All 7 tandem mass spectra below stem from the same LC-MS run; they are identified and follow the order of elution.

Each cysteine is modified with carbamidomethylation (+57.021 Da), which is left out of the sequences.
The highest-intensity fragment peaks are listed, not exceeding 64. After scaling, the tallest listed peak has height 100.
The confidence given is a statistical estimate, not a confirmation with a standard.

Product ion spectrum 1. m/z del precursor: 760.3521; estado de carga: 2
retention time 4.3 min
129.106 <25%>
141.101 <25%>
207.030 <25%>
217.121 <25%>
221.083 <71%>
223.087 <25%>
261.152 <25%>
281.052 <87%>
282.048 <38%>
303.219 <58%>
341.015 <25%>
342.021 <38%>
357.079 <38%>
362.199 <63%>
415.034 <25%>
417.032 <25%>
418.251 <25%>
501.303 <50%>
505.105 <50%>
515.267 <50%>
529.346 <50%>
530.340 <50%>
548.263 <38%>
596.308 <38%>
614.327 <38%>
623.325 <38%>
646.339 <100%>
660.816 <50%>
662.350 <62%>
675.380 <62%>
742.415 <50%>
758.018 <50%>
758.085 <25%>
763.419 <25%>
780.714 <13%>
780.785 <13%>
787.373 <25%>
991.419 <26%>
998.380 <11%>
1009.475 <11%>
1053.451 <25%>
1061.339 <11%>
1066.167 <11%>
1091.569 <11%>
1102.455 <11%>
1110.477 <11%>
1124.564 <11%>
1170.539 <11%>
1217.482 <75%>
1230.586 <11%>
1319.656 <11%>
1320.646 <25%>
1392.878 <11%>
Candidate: RGDISEEEADDKR (90%)
Matched intensity: 14%
Observed mass: 1518.690 Da
Annotated peaks:
129.106 <25%> = ?
141.101 <25%> = ?
207.030 <25%> = ?
217.121 <25%> = ?
221.083 <71%> = ?
223.087 <25%> = ?
261.152 <25%> = ?
281.052 <87%> = ?
282.048 <38%> = ?
303.219 <58%> = y2
341.015 <25%> = ?
342.021 <38%> = ?
357.079 <38%> = ?
362.199 <63%> = ?
415.034 <25%> = ?
417.032 <25%> = ?
418.251 <25%> = ?
501.303 <50%> = ?
505.105 <50%> = ?
515.267 <50%> = y4-H2O
529.346 <50%> = ?
530.340 <50%> = ?
548.263 <38%> = ?
596.308 <38%> = ?
614.327 <38%> = ?
623.325 <38%> = ?
646.339 <100%> = ?
660.816 <50%> = ?
662.350 <62%> = ?
675.380 <62%> = ?
742.415 <50%> = ?
758.018 <50%> = ?
758.085 <25%> = ?
763.419 <25%> = ?
780.714 <13%> = ?
780.785 <13%> = ?
787.373 <25%> = b7
991.419 <26%> = y8
998.380 <11%> = ?
1009.475 <11%> = ?
1053.451 <25%> = ?
1061.339 <11%> = ?
1066.167 <11%> = ?
1091.569 <11%> = ?
1102.455 <11%> = b10
1110.477 <11%> = ?
1124.564 <11%> = ?
1170.539 <11%> = ?
1217.482 <75%> = b11
1230.586 <11%> = ?
1319.656 <11%> = ?
1320.646 <25%> = ?
1392.878 <11%> = ?

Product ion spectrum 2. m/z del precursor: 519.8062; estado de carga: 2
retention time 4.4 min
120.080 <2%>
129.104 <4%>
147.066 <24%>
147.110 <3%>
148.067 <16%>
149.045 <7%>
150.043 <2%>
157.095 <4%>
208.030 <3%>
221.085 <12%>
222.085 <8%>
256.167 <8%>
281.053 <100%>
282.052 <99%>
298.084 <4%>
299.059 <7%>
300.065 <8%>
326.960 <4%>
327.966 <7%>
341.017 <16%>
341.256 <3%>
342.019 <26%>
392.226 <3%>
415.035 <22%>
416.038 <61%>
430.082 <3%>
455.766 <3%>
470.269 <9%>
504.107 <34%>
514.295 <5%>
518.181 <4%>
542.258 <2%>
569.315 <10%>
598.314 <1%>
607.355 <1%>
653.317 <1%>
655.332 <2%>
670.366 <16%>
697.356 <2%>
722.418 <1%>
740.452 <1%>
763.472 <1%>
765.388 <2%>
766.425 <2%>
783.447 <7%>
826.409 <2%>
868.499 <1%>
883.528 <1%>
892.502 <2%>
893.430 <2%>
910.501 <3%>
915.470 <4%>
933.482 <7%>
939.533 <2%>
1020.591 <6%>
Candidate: VGVITHREK (90%)
Matched intensity: 12%
Observed mass: 1037.598 Da
Annotated peaks:
120.080 <2%> = ?
129.104 <4%> = a2
147.066 <24%> = ?
147.110 <3%> = ?
148.067 <16%> = ?
149.045 <7%> = ?
150.043 <2%> = ?
157.095 <4%> = b2
208.030 <3%> = ?
221.085 <12%> = ?
222.085 <8%> = ?
256.167 <8%> = b3
281.053 <100%> = ?
282.052 <99%> = ?
298.084 <4%> = ?
299.059 <7%> = ?
300.065 <8%> = ?
326.960 <4%> = ?
327.966 <7%> = ?
341.017 <16%> = ?
341.256 <3%> = ?
342.019 <26%> = ?
392.226 <3%> = y6^2
415.035 <22%> = ?
416.038 <61%> = ?
430.082 <3%> = ?
455.766 <3%> = ?
470.269 <9%> = y8^2
504.107 <34%> = ?
514.295 <5%> = ?
518.181 <4%> = ?
542.258 <2%> = ?
569.315 <10%> = y4
598.314 <1%> = ?
607.355 <1%> = b6
653.317 <1%> = ?
655.332 <2%> = ?
670.366 <16%> = y5
697.356 <2%> = ?
722.418 <1%> = ?
740.452 <1%> = ?
763.472 <1%> = b7
765.388 <2%> = ?
766.425 <2%> = y6-NH3
783.447 <7%> = y6
826.409 <2%> = ?
868.499 <1%> = ?
883.528 <1%> = ?
892.502 <2%> = b8
893.430 <2%> = ?
910.501 <3%> = ?
915.470 <4%> = ?
933.482 <7%> = ?
939.533 <2%> = y8
1020.591 <6%> = ?

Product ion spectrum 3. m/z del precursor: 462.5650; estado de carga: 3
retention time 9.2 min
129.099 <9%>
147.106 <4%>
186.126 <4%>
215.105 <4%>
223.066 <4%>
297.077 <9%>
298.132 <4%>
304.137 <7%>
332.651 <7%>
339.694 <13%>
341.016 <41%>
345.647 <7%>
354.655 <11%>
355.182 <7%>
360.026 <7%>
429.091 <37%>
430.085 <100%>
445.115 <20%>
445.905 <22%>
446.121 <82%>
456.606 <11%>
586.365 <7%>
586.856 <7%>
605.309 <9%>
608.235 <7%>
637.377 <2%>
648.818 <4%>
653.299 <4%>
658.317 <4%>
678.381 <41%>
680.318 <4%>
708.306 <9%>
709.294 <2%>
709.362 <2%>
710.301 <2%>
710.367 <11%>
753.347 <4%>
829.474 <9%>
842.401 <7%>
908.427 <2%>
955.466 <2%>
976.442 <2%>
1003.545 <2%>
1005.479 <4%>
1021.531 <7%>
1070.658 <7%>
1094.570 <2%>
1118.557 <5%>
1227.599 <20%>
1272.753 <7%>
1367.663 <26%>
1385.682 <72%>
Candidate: ASSHSHTPFSLSK (90%)
Matched intensity: 27%
Observed mass: 1384.673 Da
Annotated peaks:
129.099 <9%> = ?
147.106 <4%> = ?
186.126 <4%> = ?
215.105 <4%> = ?
223.066 <4%> = ?
297.077 <9%> = ?
298.132 <4%> = ?
304.137 <7%> = b6^2
332.651 <7%> = ?
339.694 <13%> = y6^2
341.016 <41%> = ?
345.647 <7%> = b7-H2O^2
354.655 <11%> = b7^2
355.182 <7%> = ?
360.026 <7%> = ?
429.091 <37%> = ?
430.085 <100%> = ?
445.115 <20%> = ?
445.905 <22%> = ?
446.121 <82%> = ?
456.606 <11%> = ?
586.365 <7%> = ?
586.856 <7%> = ?
605.309 <9%> = y11-H2O^2
608.235 <7%> = ?
637.377 <2%> = ?
648.818 <4%> = y12-H2O^2
653.299 <4%> = ?
658.317 <4%> = ?
678.381 <41%> = y6
680.318 <4%> = ?
708.306 <9%> = b7
709.294 <2%> = ?
709.362 <2%> = ?
710.301 <2%> = ?
710.367 <11%> = ?
753.347 <4%> = ?
829.474 <9%> = ?
842.401 <7%> = ?
908.427 <2%> = ?
955.466 <2%> = ?
976.442 <2%> = ?
1003.545 <2%> = ?
1005.479 <4%> = ?
1021.531 <7%> = ?
1070.658 <7%> = ?
1094.570 <2%> = ?
1118.557 <5%> = ?
1227.599 <20%> = y11
1272.753 <7%> = ?
1367.663 <26%> = ?
1385.682 <72%> = p

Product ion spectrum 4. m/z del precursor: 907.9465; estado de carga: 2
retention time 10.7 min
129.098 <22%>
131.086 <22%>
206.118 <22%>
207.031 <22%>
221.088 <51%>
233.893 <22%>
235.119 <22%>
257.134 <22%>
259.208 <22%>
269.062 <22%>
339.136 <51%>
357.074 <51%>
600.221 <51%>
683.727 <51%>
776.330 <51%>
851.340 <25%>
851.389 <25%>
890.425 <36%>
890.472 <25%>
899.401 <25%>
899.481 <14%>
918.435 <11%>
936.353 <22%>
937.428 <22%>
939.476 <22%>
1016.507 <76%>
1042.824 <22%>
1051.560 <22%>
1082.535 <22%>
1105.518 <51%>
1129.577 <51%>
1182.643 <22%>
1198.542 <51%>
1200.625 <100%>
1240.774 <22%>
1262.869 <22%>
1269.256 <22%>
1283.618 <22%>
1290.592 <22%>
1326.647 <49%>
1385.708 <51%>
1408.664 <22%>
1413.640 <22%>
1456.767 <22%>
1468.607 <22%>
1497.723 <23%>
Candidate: QTEAGQAIVQQEGSSGPK (90%)
Matched intensity: 22%
Observed mass: 1813.878 Da
Annotated peaks:
129.098 <22%> = ?
131.086 <22%> = ?
206.118 <22%> = ?
207.031 <22%> = ?
221.088 <51%> = ?
233.893 <22%> = ?
235.119 <22%> = ?
257.134 <22%> = ?
259.208 <22%> = ?
269.062 <22%> = ?
339.136 <51%> = ?
357.074 <51%> = ?
600.221 <51%> = ?
683.727 <51%> = ?
776.330 <51%> = ?
851.340 <25%> = ?
851.389 <25%> = ?
890.425 <36%> = ?
890.472 <25%> = ?
899.401 <25%> = ?
899.481 <14%> = ?
918.435 <11%> = ?
936.353 <22%> = ?
937.428 <22%> = ?
939.476 <22%> = ?
1016.507 <76%> = y10
1042.824 <22%> = ?
1051.560 <22%> = ?
1082.535 <22%> = ?
1105.518 <51%> = ?
1129.577 <51%> = y11
1182.643 <22%> = ?
1198.542 <51%> = ?
1200.625 <100%> = y12
1240.774 <22%> = ?
1262.869 <22%> = ?
1269.256 <22%> = ?
1283.618 <22%> = b12
1290.592 <22%> = ?
1326.647 <49%> = ?
1385.708 <51%> = y14
1408.664 <22%> = ?
1413.640 <22%> = ?
1456.767 <22%> = y15
1468.607 <22%> = ?
1497.723 <23%> = ?

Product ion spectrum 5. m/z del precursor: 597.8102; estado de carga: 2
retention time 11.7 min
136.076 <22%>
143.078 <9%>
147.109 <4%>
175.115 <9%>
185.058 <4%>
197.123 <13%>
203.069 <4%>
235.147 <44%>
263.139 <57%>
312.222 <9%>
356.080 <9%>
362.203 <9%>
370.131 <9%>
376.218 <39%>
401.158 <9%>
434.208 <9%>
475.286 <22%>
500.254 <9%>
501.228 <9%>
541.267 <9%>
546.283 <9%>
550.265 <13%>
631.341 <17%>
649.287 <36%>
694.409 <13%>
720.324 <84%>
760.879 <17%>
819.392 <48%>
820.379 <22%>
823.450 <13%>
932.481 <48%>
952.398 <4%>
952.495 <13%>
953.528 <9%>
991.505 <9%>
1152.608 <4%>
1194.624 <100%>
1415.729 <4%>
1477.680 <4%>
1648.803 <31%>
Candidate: YVIVANTGDSR (90%)
Matched intensity: 50%
Observed mass: 1193.606 Da
Annotated peaks:
136.076 <22%> = Imm-Y
143.078 <9%> = ?
147.109 <4%> = ?
175.115 <9%> = ?
185.058 <4%> = ?
197.123 <13%> = ?
203.069 <4%> = ?
235.147 <44%> = a2
263.139 <57%> = b2
312.222 <9%> = ?
356.080 <9%> = ?
362.203 <9%> = ?
370.131 <9%> = ?
376.218 <39%> = b3
401.158 <9%> = ?
434.208 <9%> = ?
475.286 <22%> = b4
500.254 <9%> = ?
501.228 <9%> = ?
541.267 <9%> = ?
546.283 <9%> = ?
550.265 <13%> = ?
631.341 <17%> = ?
649.287 <36%> = y6
694.409 <13%> = ?
720.324 <84%> = y7
760.879 <17%> = ?
819.392 <48%> = y8
820.379 <22%> = ?
823.450 <13%> = ?
932.481 <48%> = y9
952.398 <4%> = ?
952.495 <13%> = ?
953.528 <9%> = ?
991.505 <9%> = ?
1152.608 <4%> = ?
1194.624 <100%> = ?
1415.729 <4%> = ?
1477.680 <4%> = ?
1648.803 <31%> = ?

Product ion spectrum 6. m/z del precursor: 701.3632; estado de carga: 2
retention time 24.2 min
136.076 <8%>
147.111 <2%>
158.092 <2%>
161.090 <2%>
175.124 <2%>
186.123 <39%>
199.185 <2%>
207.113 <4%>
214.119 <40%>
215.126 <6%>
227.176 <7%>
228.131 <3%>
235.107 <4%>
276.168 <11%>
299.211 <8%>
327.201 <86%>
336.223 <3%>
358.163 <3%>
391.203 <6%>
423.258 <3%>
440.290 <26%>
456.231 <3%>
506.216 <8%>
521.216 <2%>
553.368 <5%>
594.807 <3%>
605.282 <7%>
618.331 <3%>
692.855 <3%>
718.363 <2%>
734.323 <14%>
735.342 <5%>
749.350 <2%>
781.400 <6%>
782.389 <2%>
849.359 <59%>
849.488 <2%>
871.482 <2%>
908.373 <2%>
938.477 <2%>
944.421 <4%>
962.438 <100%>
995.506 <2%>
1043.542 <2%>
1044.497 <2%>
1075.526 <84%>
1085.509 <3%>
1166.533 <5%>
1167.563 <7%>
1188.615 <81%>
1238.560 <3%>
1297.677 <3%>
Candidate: NVLIIDEVDDTR (99%)
Matched intensity: 86%
Observed mass: 1400.712 Da
Annotated peaks:
136.076 <8%> = ?
147.111 <2%> = ?
158.092 <2%> = y1-NH3
161.090 <2%> = ?
175.124 <2%> = ?
186.123 <39%> = a2
199.185 <2%> = ?
207.113 <4%> = ?
214.119 <40%> = b2
215.126 <6%> = ?
227.176 <7%> = internal-LI
228.131 <3%> = ?
235.107 <4%> = ?
276.168 <11%> = y2
299.211 <8%> = a3
327.201 <86%> = b3
336.223 <3%> = ?
358.163 <3%> = internal-IDE
391.203 <6%> = ?
423.258 <3%> = b4-NH3
440.290 <26%> = b4
456.231 <3%> = ?
506.216 <8%> = y4
521.216 <2%> = ?
553.368 <5%> = b5
594.807 <3%> = y10^2
605.282 <7%> = y5
618.331 <3%> = ?
692.855 <3%> = p-NH3^2
718.363 <2%> = ?
734.323 <14%> = y6
735.342 <5%> = ?
749.350 <2%> = ?
781.400 <6%> = ?
782.389 <2%> = ?
849.359 <59%> = y7
849.488 <2%> = ?
871.482 <2%> = ?
908.373 <2%> = ?
938.477 <2%> = ?
944.421 <4%> = y8-H2O
962.438 <100%> = y8
995.506 <2%> = ?
1043.542 <2%> = ?
1044.497 <2%> = ?
1075.526 <84%> = y9
1085.509 <3%> = ?
1166.533 <5%> = ?
1167.563 <7%> = ?
1188.615 <81%> = y10
1238.560 <3%> = ?
1297.677 <3%> = ?

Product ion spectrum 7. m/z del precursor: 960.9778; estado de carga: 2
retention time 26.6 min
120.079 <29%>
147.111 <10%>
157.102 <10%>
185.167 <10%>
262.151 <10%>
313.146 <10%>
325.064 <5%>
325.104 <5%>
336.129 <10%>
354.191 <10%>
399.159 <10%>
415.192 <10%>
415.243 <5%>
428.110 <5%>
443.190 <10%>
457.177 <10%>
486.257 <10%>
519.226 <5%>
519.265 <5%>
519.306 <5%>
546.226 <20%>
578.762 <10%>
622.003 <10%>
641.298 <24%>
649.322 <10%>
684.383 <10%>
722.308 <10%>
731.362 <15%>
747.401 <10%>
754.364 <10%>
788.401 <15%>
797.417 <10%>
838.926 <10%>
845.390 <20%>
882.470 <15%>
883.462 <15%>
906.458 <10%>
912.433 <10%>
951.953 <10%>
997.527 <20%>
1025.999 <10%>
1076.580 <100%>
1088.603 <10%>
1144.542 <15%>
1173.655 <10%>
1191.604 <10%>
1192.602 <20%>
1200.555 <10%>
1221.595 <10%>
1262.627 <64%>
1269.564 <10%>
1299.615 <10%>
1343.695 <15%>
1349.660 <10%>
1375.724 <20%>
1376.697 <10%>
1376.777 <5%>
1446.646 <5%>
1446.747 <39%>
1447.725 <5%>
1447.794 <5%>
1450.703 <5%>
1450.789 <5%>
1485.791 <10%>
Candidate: MNTQAIADPYELAQISR (90%)
Matched intensity: 37%
Observed mass: 1919.941 Da
Annotated peaks:
120.079 <29%> = ?
147.111 <10%> = ?
157.102 <10%> = ?
185.167 <10%> = ?
262.151 <10%> = y2
313.146 <10%> = ?
325.064 <5%> = ?
325.104 <5%> = ?
336.129 <10%> = ?
354.191 <10%> = ?
399.159 <10%> = ?
415.192 <10%> = internal-NTQA
415.243 <5%> = ?
428.110 <5%> = ?
443.190 <10%> = ?
457.177 <10%> = ?
486.257 <10%> = ?
519.226 <5%> = ?
519.265 <5%> = ?
519.306 <5%> = ?
546.226 <20%> = b5
578.762 <10%> = ?
622.003 <10%> = ?
641.298 <24%> = b6-H2O
649.322 <10%> = ?
684.383 <10%> = ?
722.308 <10%> = ?
731.362 <15%> = ?
747.401 <10%> = ?
754.364 <10%> = ?
788.401 <15%> = ?
797.417 <10%> = ?
838.926 <10%> = ?
845.390 <20%> = b8
882.470 <15%> = ?
883.462 <15%> = ?
906.458 <10%> = ?
912.433 <10%> = ?
951.953 <10%> = ?
997.527 <20%> = ?
1025.999 <10%> = ?
1076.580 <100%> = y9
1088.603 <10%> = ?
1144.542 <15%> = ?
1173.655 <10%> = ?
1191.604 <10%> = y10
1192.602 <20%> = ?
1200.555 <10%> = ?
1221.595 <10%> = ?
1262.627 <64%> = y11
1269.564 <10%> = ?
1299.615 <10%> = ?
1343.695 <15%> = ?
1349.660 <10%> = ?
1375.724 <20%> = y12
1376.697 <10%> = ?
1376.777 <5%> = ?
1446.646 <5%> = ?
1446.747 <39%> = y13
1447.725 <5%> = ?
1447.794 <5%> = ?
1450.703 <5%> = ?
1450.789 <5%> = ?
1485.791 <10%> = ?

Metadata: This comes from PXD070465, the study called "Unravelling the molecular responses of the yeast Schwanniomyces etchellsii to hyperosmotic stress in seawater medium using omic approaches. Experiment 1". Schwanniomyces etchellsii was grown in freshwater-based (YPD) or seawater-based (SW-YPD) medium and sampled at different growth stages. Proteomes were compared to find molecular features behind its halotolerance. Peptides were generated by digestion with trypsin. Mass spectrometer: TripleTOF 6600+.